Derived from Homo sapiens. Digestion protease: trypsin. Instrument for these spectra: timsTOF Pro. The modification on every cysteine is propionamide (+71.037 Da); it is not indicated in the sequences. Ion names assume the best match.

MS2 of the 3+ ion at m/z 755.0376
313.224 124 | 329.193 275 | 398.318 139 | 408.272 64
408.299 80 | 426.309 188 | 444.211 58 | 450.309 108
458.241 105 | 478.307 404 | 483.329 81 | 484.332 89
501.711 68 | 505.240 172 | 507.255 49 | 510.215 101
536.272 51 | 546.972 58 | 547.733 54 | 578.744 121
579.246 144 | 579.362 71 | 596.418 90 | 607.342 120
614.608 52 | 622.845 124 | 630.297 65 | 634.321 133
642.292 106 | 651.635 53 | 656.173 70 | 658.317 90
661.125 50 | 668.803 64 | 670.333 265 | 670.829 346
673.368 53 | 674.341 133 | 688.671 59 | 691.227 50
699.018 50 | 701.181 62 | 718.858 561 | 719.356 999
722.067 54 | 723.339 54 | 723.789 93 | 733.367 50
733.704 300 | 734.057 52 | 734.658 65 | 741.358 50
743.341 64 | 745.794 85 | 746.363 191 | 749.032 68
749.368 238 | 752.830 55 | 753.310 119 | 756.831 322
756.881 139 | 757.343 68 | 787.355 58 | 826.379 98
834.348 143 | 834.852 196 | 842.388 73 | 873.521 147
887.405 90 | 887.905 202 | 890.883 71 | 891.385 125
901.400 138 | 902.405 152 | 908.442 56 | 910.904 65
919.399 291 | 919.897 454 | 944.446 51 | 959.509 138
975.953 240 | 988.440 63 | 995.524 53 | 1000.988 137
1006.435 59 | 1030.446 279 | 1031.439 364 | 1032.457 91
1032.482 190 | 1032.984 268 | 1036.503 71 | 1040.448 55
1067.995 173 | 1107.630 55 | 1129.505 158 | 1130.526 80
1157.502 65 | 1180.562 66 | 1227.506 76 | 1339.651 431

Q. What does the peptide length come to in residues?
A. Peptide length = 20 residues.

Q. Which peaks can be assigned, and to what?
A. 919.897 = y16²⁺ iso1, 733.704 = precursor-CH4SO³⁺, 919.399 = y16²⁺, 1032.984 = y18²⁺ iso1, 975.953 = y17²⁺, 749.368 = precursor-NH3³⁺, 834.852 = y14²⁺ iso1, 1032.482 = y18²⁺, 426.309 = b4, 1067.995 = y19²⁺, 505.240 = y5, 873.521 = b8, 579.246 = y10²⁺ iso1, 834.348 = y14²⁺, 891.385 = y15²⁺ iso1, 313.224 = b3, 622.845 = b11²⁺, 578.744 = y10²⁺, 642.292 = y6, 510.215 = y9²⁺, 826.379 = y8-CH4SO, 596.418 = b6, 887.405 = y16-CH4SO²⁺, 483.329 = b5, 408.299 = b4-H2O, 1227.506 = y11, 890.883 = y15²⁺, 749.032 = precursor-H2O³⁺, 910.904 = y16-NH3²⁺, 743.341 = y7, 908.442 = b16²⁺, 752.830 = y13²⁺, 1107.630 = b10

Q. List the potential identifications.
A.
#1 KAIIGLYNYAHEM(ox)THGASDR (prob. 99%)
Probably co-isolated: APPLVENEEAEPGR/2 at m/z 754.37, with 329.193 = y3, 607.342 = b6, 658.317 = y6, 787.355 = y7, 901.400 = y8, 1030.446 = y9, 1339.651 = y12